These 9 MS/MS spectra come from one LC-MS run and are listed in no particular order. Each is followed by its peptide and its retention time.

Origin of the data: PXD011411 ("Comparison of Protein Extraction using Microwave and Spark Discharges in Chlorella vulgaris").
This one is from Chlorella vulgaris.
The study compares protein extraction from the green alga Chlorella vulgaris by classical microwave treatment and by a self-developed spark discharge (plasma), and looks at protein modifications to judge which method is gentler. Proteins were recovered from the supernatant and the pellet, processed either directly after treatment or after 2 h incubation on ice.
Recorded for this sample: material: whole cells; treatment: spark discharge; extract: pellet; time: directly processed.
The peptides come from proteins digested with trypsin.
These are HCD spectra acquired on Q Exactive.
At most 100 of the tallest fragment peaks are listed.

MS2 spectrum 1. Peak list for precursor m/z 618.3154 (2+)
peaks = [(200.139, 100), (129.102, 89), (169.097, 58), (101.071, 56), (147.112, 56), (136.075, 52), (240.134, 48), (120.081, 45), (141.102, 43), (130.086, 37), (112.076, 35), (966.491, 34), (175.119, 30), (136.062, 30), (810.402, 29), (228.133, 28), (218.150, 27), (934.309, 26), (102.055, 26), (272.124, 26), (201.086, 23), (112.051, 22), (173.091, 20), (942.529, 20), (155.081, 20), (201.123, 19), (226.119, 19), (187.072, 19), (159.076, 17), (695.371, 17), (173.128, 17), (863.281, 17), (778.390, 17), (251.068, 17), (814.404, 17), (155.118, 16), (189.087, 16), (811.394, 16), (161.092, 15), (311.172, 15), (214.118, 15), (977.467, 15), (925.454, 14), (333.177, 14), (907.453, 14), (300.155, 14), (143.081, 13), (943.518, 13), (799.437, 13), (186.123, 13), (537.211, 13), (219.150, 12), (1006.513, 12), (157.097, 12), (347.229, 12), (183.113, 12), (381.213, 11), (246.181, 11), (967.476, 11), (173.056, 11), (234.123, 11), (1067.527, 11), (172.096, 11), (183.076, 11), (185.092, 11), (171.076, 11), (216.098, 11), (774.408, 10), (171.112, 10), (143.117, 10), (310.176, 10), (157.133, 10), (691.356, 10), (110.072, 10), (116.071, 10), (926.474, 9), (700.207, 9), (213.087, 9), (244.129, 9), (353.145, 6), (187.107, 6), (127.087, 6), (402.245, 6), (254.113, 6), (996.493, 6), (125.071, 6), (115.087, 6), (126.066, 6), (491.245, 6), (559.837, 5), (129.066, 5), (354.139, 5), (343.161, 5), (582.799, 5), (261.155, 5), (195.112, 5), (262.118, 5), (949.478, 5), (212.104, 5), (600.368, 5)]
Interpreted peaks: 147.11 y1 +K, 218.15 y2 +A, 333.18 y3 +N[Deamidated], 491.25 y5 +GT, 691.36 y7 +SL, 778.39 y8 +S, 925.45 y9 +F, 996.49 y10 +A, 1067.53 y11 +A, 582.80 y12^2 +P, 169.10 b2 +AP, 240.13 b3 +A, 311.17 b4 +A, 129.10 y1-18, 130.09 y1-17, 200.14 y2-18, 201.12 y2-17, 907.45 y9-18, 141.10 a2, 120.08 F immonium
Likeliest peptide: APAAFSSLGTN[Deamidated]AK
Match confidence: confident
Alternatives: -
RT: 57.9 min

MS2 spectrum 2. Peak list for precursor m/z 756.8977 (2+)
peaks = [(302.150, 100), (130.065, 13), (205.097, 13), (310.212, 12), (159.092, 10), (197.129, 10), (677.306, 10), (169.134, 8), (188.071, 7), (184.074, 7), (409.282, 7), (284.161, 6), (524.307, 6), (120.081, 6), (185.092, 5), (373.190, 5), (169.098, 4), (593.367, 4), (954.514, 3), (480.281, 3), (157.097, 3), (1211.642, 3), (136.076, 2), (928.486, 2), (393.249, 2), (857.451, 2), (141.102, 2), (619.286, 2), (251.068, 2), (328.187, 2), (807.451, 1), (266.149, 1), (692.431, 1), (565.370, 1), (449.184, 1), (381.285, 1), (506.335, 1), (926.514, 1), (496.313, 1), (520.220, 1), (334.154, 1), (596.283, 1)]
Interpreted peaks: 205.10 y1 +W, 302.15 y2 +P, 373.19 y3 +A, 185.09 b2 +SP, 284.16 b3 +V, 480.28 b5 +PV, 593.37 b6 +L, 692.43 b7 +V, 807.45 b8 +D, 954.51 b9 +F, 1211.64 b11 +WA, 266.15 b3-18, 157.10 a2, 565.37 a6, 141.10 internal-AP-28, 169.10 internal-AP, 169.13 internal-PV-28, 197.13 internal-PV, 310.21 internal-PVL, 328.19 internal-LVD, 334.15 internal-FW, 393.25 internal-PVPV, 409.28 internal-VPVL, 449.18 internal-DFW, 506.34 internal-PVPVL, 520.22 internal-DFWA, 524.31 internal-PVLVD, 120.08 F immonium, 159.09 W immonium
Likeliest peptide: SPVPVLVDFWAPW
Match confidence: confident
Alternatives: -
RT: 179.1 min

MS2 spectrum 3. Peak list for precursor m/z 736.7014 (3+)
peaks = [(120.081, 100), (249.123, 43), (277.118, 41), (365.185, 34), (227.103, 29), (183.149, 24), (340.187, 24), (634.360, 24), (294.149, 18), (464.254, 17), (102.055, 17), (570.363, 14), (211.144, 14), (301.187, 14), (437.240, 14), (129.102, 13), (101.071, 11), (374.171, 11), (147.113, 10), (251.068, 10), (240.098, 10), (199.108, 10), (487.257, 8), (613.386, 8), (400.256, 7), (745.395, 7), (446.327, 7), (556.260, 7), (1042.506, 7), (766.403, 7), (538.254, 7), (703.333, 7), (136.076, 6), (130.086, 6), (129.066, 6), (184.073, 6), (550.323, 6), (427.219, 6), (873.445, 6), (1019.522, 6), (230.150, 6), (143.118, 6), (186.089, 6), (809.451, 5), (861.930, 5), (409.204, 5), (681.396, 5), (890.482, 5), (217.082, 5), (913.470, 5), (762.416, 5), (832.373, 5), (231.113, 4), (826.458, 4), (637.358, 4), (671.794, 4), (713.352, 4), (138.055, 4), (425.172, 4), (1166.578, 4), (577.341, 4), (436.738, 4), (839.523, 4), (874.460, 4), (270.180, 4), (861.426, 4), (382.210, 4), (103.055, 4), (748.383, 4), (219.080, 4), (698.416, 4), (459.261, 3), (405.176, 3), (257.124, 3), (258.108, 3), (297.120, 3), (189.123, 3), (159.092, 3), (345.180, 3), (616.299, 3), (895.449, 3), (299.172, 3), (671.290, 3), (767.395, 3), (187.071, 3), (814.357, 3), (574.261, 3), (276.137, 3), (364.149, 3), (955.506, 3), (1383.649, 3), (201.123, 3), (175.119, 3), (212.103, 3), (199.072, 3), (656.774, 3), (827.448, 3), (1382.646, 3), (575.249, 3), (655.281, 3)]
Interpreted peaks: 147.11 y1 +K, 294.15 y2 +M[Oxidation], 365.19 y3 +A, 464.25 y4 +V, 577.34 y5 +L, 634.36 y6 +G, 762.42 y7 +Q, 890.48 y8 +Q, 1019.52 y9 +E, 1166.58 y10 +F, 1382.65 y12 +SE, 748.38 y13^2 +L, 861.43 y15^2 +PE, 277.12 b2 +FQ[Deamidated], 374.17 b3 +P, 487.26 b4 +L, 713.35 b6 +PE, 913.47 b8 +LS, 1042.51 b9 +E, 129.10 y1-18, 130.09 y1-17, 230.15 y2-64, 276.14 y2-18, 301.19 y3-64, 400.26 y4-64, 570.36 y6-64, 698.42 y7-64, 745.40 y7-17, 873.45 y8-17, 895.45 b8-18, 249.12 a2, 459.26 a4, 183.15 internal-PL-28, 186.09 internal-QG, 199.07 internal-SE-18, 199.11 internal-Q[Deamidated]P-28, 201.12 internal-LS, 211.14 internal-PL, 217.08 internal-SE, 219.08 internal-AM[Oxidation], 227.10 internal-Q[Deamidated]P, 240.10 internal-EQ-18, 257.12 internal-QQ, 258.11 internal-EQ, 270.18 internal-GLV, 299.17 internal-QGL, 340.19 internal-Q[Deamidated]PL, 364.15 internal-SEF, 405.18 internal-FEQ, 427.22 internal-PELS, 437.24 internal-Q[Deamidated]PLP, 550.32 internal-PLPEL, 556.26 internal-PELSE, 637.36 internal-PLPELS, 703.33 internal-PELSEF, 101.07 Q immonium, 102.06 E immonium, 120.08 F immonium, 861.93 y15^2 iso1, 1383.65 y12 iso1
Likeliest peptide: FQ[Deamidated]PLPELSEFEQQGLVAM[Oxidation]K
Match confidence: confident
Alternatives: -
RT: 132.5 min

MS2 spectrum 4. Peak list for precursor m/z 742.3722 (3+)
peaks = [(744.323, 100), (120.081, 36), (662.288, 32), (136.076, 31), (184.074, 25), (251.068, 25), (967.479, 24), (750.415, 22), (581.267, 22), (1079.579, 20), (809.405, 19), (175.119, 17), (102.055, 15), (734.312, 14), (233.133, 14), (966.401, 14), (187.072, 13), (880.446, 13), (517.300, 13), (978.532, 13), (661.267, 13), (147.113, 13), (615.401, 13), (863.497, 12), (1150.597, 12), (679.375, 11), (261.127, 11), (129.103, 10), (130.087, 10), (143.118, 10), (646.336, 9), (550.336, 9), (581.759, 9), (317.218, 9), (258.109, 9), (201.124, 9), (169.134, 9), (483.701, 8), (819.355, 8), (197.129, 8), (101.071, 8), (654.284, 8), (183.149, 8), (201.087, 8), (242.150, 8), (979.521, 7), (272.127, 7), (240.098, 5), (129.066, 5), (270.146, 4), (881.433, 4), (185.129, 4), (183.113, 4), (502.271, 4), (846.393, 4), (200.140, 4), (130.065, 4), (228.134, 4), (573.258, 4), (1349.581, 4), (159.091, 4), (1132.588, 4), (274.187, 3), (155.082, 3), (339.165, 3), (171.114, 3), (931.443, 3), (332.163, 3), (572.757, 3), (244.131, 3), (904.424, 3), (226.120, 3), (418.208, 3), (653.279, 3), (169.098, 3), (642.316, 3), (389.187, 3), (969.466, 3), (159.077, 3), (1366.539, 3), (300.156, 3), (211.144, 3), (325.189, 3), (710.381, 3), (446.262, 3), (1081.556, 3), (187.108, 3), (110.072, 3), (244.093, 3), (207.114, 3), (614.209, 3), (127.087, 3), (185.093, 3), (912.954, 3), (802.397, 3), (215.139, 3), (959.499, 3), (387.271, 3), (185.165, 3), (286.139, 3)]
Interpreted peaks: 147.11 y1 +K, 317.22 y3 +GL, 446.26 y4 +E, 517.30 y5 +A, 646.34 y6 +E, 809.41 y7 +Y, 880.45 y8 +A, 967.48 y9 +S, 272.13 b3 +N[Deamidated]GV, 642.32 b6 +EQI, 846.39 b8 +FG, 959.50 b9 +L, 129.10 y1-18, 130.09 y1-17, 244.13 a3, 228.13 internal-GLG, 240.10 internal-AEG-18, 258.11 internal-AEG, 286.14 internal-GVE, 300.16 internal-LGE, 101.07 Q immonium, 102.06 E immonium, 120.08 F immonium, 136.08 Y immonium
Likeliest peptide: N[Deamidated]GVEQIFGLGELSAYEAEGLK
Match confidence: confident
Alternatives: -
RT: 158.1 min

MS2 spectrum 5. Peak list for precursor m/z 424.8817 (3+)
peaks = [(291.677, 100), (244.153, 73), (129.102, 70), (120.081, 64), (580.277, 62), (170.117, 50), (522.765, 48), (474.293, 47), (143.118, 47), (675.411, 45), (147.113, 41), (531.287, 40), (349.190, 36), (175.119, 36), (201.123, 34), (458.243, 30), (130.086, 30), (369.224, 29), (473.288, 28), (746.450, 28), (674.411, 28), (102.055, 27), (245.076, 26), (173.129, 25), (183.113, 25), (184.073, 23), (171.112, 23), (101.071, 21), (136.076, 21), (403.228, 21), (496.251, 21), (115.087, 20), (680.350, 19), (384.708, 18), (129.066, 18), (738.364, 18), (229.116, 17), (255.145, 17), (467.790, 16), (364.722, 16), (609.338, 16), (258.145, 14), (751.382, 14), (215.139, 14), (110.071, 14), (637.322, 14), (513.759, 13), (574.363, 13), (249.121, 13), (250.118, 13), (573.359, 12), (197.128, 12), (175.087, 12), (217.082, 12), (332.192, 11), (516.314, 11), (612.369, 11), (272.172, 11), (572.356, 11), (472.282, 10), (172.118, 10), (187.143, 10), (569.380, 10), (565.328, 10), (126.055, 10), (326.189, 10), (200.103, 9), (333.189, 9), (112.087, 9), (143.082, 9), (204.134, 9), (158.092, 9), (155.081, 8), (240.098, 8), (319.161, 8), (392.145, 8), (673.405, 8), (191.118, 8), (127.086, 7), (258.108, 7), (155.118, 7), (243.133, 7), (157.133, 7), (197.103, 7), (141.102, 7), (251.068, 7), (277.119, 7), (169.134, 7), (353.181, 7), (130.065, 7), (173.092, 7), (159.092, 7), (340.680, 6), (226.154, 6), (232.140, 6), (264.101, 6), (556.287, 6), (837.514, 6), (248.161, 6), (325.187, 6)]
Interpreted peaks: 175.12 y1 +R, 272.17 y2 +P, 369.22 y3 +P, 291.68 y5^2 +GR, 349.19 y6^2 +N[Deamidated], 384.71 y7^2 +A, 458.24 y8^2 +F, 522.77 y9^2 +E, 580.28 y10^2 +D, 229.12 b2 +LD, 158.09 y1-17, 255.15 y2-17, 680.35 y6-17, 340.68 y6-17^2, 751.38 y7-17, 513.76 y9-18^2, 201.12 a2, 392.15 internal-DEF, 102.06 E immonium, 112.09 R-17 immonium, 120.08 F immonium
Likeliest peptide: LDEFAN[Deamidated]GRPPR
Match confidence: confident
Alternatives: -
RT: 44.5 min

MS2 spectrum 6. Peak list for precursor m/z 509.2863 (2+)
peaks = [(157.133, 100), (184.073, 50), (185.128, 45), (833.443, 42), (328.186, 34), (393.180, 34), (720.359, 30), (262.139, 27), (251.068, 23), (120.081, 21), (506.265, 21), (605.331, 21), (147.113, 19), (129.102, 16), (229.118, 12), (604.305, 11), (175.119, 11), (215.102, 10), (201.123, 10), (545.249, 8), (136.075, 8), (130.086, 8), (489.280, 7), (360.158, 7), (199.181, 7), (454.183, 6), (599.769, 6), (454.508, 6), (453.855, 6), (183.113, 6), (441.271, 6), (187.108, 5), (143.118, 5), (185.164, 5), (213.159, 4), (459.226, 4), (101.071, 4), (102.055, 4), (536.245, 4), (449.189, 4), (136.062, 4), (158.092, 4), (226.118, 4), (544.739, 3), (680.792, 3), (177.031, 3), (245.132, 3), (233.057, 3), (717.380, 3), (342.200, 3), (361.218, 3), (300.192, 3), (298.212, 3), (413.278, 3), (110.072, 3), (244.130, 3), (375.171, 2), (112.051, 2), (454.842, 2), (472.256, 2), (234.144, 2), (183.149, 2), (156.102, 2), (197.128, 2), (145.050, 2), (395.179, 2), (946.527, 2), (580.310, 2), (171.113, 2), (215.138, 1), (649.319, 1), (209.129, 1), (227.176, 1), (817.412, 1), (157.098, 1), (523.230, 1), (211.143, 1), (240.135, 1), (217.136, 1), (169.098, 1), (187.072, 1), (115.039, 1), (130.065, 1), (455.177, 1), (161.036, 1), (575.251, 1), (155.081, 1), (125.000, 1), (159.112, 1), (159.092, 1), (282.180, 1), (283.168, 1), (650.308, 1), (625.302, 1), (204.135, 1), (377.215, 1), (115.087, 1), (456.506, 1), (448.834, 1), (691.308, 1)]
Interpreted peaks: 147.11 y1 +K, 262.14 y2 +D, 393.18 y3 +M, 506.27 y4 +I, 605.33 y5 +V, 720.36 y6 +D, 833.44 y7 +L, 946.53 y8 +L, 185.13 b2 +AL, 298.21 b3 +L, 129.10 y1-18, 130.09 y1-17, 244.13 y2-18, 375.17 y3-18, 157.13 a2, 185.16 internal-VI-28, 187.11 internal-DV-28, 199.18 internal-LL-28, 201.12 internal-LD-28, 213.16 internal-VI, 215.10 internal-DV, 217.14 internal-IM-28, 227.18 internal-LL, 229.12 internal-LD, 245.13 internal-IM, 328.19 internal-LDV, 342.20 internal-LLD, 360.16 internal-IMD, 441.27 internal-LLDV, 459.23 internal-DVIM
Likeliest peptide: ALLDVIMDK
Match confidence: confident
Alternatives: -
RT: 110.8 min

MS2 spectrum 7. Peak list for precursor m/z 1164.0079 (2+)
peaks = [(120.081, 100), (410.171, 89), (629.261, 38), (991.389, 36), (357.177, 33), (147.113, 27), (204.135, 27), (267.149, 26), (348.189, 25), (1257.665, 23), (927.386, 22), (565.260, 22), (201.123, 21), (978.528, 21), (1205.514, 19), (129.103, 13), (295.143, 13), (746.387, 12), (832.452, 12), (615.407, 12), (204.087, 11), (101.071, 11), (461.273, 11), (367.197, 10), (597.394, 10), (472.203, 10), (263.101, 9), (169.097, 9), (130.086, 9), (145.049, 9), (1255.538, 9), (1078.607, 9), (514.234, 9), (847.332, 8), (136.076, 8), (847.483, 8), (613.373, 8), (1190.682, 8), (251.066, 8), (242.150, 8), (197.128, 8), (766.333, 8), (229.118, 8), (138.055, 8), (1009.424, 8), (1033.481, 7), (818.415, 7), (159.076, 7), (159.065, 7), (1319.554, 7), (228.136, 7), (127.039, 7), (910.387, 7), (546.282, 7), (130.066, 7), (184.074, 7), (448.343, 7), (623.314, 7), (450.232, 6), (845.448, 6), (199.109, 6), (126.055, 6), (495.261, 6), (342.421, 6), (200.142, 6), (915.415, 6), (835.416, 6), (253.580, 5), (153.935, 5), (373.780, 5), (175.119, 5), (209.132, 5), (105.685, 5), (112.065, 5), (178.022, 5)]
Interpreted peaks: 147.11 y1 +K, 204.14 y2 +G, 367.20 y3 +Y, 514.23 y4 +M[Oxidation], 629.26 y5 +D, 847.33 y6 +W[Dioxidation], 991.39 y8 +GS, 1205.51 y10 +TI, 1319.55 y11 +N, 295.14 b2 +FF, 410.17 b3 +D, 766.33 b6 +LQD, 129.10 y1-18, 130.09 y1-17, 450.23 y4-64, 565.26 y5-64, 927.39 y8-64, 267.15 a2, 201.12 internal-DL-28, 229.12 internal-DL, 242.15 internal-LQ, 263.10 internal-FD, 357.18 internal-DLQ, 472.20 internal-DLQD, 101.07 Q immonium, 120.08 F immonium, 136.08 Y immonium
Likeliest peptide: FFDLQDLENTIGSW[Dioxidation]DM[Oxidation]YGK
Match confidence: probable
Alternatives: -
RT: 159.6 min

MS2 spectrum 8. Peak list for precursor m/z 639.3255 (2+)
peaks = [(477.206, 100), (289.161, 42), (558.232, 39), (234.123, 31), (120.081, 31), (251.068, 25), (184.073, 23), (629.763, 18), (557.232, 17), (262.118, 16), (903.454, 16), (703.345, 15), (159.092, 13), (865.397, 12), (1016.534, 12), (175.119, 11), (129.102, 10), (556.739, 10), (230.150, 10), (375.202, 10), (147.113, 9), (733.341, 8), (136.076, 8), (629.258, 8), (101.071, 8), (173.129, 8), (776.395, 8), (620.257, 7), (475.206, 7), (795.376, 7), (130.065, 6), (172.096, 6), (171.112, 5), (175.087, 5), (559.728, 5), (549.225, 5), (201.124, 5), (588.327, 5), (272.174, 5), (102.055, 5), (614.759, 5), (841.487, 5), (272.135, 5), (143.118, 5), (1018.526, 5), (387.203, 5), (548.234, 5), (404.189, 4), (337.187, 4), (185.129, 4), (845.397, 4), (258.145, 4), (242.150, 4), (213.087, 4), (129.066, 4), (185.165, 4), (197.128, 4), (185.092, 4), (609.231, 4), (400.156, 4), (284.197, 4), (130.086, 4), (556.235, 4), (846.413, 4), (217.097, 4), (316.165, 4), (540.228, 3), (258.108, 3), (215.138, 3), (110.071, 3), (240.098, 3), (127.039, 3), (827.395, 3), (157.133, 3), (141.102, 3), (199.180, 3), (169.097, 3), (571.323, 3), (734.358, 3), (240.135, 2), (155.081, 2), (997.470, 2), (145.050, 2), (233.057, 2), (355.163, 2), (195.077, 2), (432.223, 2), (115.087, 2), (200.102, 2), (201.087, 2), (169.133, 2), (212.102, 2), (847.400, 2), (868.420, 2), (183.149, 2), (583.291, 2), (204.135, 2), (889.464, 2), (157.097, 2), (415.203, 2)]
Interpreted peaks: 175.12 y1 +R, 289.16 y2 +N, 404.19 y3 +N[Deamidated], 620.26 y5 +SE, 733.34 y6 +L, 903.45 y8 +GL, 1016.53 y9 +I, 262.12 b2 +NF, 375.20 b3 +I, 432.22 b4 +G, 272.14 y2-17, 234.12 a2, 284.20 internal-IGL, 102.06 E immonium, 120.08 F immonium
Likeliest peptide: NFIGLLSEN[Deamidated]NR
Match confidence: confident
Alternatives: -
RT: 100.8 min

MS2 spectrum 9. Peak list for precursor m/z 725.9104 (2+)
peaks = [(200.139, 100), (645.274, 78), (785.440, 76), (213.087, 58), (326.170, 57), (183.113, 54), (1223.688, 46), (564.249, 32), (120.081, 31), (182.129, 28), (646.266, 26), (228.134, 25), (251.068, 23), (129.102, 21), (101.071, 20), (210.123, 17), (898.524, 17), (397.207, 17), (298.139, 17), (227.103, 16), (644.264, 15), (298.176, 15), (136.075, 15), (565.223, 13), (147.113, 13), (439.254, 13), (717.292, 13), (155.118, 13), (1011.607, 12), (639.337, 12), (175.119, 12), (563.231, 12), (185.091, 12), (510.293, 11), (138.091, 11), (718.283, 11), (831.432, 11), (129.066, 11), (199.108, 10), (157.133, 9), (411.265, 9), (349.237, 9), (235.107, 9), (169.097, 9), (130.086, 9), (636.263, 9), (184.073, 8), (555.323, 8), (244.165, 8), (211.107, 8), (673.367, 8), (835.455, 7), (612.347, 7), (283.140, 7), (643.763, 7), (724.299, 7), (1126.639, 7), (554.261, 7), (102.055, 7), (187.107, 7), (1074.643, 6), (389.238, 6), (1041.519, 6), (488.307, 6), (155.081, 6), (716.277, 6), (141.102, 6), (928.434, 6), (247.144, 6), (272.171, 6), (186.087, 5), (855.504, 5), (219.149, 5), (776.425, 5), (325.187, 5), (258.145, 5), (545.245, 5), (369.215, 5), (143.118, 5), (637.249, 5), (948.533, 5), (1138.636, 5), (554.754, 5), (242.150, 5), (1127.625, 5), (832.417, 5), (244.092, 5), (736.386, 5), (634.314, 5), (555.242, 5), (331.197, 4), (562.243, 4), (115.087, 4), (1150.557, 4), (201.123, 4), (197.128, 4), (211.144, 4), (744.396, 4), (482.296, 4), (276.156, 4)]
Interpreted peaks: 147.11 y1 +K, 276.16 y2 +E, 389.24 y3 +L, 488.31 y4 +V, 785.44 y7 +PAE, 898.52 y8 +L, 1011.61 y9 +I, 1126.64 y10 +D, 1223.69 y11 +P, 612.35 y11^2, 228.13 b2 +QV, 325.19 b3 +P, 129.10 y1-18, 130.09 y1-17, 258.15 y2-18, 210.12 b2-18, 211.11 b2-17, 101.07 a1, 200.14 a2, 298.14 internal-PAE, 326.17 internal-PDI, 397.21 internal-PAEV, 439.25 internal-PDIL, 510.29 internal-PAEVL, 639.34 internal-PAEVLE, 102.06 E immonium
Likeliest peptide: QVPDILPAEVLEK
Match confidence: confident
Alternatives: -
RT: 107.7 min